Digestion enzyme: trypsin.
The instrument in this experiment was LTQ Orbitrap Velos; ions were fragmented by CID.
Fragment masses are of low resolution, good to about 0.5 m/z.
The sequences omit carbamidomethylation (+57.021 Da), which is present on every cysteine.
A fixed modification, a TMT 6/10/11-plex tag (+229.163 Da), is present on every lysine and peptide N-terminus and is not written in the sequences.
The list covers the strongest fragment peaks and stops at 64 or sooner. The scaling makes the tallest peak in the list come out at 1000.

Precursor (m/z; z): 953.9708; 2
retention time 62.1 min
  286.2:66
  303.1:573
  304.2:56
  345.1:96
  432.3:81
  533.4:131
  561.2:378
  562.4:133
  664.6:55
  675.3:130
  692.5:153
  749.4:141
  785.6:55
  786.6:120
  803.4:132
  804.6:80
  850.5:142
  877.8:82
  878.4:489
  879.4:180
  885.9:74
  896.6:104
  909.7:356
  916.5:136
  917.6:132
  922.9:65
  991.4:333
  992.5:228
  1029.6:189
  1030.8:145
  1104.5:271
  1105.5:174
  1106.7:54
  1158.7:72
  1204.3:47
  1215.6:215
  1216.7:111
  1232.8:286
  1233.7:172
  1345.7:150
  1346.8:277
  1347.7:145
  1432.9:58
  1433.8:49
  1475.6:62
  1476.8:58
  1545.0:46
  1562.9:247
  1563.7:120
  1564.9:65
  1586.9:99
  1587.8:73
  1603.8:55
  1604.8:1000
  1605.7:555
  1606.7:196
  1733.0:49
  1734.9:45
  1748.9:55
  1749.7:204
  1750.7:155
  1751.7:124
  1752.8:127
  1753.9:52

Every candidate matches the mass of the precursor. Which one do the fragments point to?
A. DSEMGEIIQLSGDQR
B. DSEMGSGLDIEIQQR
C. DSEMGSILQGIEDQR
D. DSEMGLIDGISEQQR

A (DSEMGEIIQLSGDQR). Matched b and y ion counts: 23 for A, 15 for B, 13 for C and 15 for D.

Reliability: 0.99
Fragment ions:
303.1 y2
675.3 y6
803.4 y7
916.5 y8
1029.6 y9
1158.7 y10
1215.6 y11
1346.8 y12
1475.6 y13
1562.9 y14
345.1 b1
432.3 b2
561.2 b3
692.5 b4
749.4 b5
878.4 b6
991.4 b7
1104.5 b8
1345.7 b10
1432.9 b11
1604.8 b13
1733.0 b14
286.2 y2-NH3
533.4 a3
850.5 a6
562.4 b3 isotope
804.6 y7 isotope
879.4 b6 isotope
992.5 b7 isotope
1105.5 b8 isotope
1216.7 y11 isotope
1347.7 y12 isotope
1433.8 b11 isotope
1476.8 y13 isotope
1605.7 b13 isotope